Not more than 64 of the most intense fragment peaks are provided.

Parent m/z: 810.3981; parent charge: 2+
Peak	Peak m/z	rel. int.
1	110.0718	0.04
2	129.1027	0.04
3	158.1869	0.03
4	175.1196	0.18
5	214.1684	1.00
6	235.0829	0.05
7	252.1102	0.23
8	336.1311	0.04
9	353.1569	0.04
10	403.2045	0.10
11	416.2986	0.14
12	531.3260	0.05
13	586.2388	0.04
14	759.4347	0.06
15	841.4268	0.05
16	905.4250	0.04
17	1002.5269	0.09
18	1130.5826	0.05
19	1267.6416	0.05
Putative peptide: NHTHQQDIDDLKR
Assignment confidence: very strong
Modifications: none
Formula: C66H106N24O24
Precursor mass error: +0.3 ppm
Backbone bonds with an ion: 8 of 12
Precursor neutral mass: 1618.782 Da
Order taken from the database: N1-H2, Q6-D7, I8-D9, L11-K12
Annotated peaks: 252.1102 -> b_2; 175.1196 -> y_1; 416.2986 -> y_3; 1002.5269 -> y_8; 759.4347 -> y_6; 531.3260 -> y_4; 1267.6416 -> y_10; 1130.5826 -> y_9; 235.0829 -> b_2-NH3; 353.1569 -> b_3; 336.1311 -> b_3-NH3; 110.0718 -> H immonium

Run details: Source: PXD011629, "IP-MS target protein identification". Sample conditions: material: SDS-PAGE gel band of immunoprecipitate; treatment: immunoprecipitation with monoclonal antibody; extract: antibody pull-down, in-gel digest. Digestion was done with trypsin. Frag. method: HCD.